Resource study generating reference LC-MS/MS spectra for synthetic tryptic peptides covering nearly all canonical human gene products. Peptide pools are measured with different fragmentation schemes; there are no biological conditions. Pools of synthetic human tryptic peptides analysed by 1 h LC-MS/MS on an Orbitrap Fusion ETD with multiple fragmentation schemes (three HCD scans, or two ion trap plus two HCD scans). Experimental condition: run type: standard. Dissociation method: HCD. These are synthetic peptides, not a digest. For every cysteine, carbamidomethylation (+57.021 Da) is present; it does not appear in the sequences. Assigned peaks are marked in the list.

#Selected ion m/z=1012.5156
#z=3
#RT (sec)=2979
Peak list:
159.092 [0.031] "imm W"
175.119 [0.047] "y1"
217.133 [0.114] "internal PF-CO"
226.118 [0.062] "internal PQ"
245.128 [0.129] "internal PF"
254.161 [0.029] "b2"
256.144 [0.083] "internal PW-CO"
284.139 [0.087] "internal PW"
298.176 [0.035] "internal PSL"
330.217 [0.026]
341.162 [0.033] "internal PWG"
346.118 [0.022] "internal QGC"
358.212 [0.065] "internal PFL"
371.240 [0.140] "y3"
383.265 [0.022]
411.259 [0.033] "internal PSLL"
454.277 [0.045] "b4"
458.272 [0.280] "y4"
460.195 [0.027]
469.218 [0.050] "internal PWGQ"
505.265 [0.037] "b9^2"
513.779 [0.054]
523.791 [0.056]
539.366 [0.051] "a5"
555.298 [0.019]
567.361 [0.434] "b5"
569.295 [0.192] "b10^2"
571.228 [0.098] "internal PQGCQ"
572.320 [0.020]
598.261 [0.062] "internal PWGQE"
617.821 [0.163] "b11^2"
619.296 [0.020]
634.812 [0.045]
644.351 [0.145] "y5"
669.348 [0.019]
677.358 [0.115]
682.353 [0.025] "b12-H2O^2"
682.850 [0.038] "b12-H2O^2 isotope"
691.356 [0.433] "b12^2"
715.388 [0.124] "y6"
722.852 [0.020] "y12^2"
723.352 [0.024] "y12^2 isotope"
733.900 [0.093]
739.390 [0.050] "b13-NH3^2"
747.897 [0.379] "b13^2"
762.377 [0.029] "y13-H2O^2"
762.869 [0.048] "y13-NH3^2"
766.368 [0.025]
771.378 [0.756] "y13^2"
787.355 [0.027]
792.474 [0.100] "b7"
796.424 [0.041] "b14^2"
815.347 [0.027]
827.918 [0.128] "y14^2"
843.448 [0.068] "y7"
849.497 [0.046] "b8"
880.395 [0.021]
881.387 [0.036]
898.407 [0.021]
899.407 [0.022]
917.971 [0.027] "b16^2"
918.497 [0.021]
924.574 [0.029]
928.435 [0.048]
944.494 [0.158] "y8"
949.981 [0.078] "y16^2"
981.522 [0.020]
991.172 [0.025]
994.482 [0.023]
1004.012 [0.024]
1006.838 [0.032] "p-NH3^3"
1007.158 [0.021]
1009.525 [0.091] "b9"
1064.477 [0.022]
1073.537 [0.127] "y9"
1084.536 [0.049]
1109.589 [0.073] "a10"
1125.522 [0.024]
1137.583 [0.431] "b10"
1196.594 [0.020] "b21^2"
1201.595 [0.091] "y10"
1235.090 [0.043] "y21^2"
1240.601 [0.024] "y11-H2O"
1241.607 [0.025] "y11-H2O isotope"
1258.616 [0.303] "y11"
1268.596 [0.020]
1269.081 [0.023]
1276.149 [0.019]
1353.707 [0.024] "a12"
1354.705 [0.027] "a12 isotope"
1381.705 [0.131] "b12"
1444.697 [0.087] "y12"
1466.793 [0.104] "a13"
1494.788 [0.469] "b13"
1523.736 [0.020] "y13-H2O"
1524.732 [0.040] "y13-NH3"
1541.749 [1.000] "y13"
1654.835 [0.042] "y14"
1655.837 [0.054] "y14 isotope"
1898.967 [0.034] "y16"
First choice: RPSLLPQGCQPFLPWGQETQAWSPVR
Confidence in the match: 0.99
Theoretical neutral mass: 3034.5236 Da
Mass error: +0.5 ppm
Order not shown by the fragments: R1-P2, S3-L4, P6-Q7, P24-V25